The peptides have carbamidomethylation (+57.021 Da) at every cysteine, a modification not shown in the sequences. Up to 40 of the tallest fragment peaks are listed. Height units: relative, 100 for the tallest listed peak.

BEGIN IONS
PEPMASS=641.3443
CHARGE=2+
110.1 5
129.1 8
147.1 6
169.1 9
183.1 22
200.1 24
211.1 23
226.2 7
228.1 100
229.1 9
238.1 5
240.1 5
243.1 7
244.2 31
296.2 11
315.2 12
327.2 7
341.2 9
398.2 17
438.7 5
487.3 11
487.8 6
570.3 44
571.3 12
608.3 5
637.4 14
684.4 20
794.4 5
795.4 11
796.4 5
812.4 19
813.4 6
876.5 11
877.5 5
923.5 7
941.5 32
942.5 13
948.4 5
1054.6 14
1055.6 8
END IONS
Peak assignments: none made
Proposed sequence: unknown

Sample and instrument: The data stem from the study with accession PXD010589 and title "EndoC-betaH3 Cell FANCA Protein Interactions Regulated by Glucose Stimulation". The biological source of the sample is Homo sapiens. Recorded for this sample: strain: EndoC-betaH3; material: cell lysate immunoprecipitate; treatment: glucose 20 mM; extract: co-immunoprecipitation eluate, in-gel digest. Fragment tolerance: 0.5 m/z.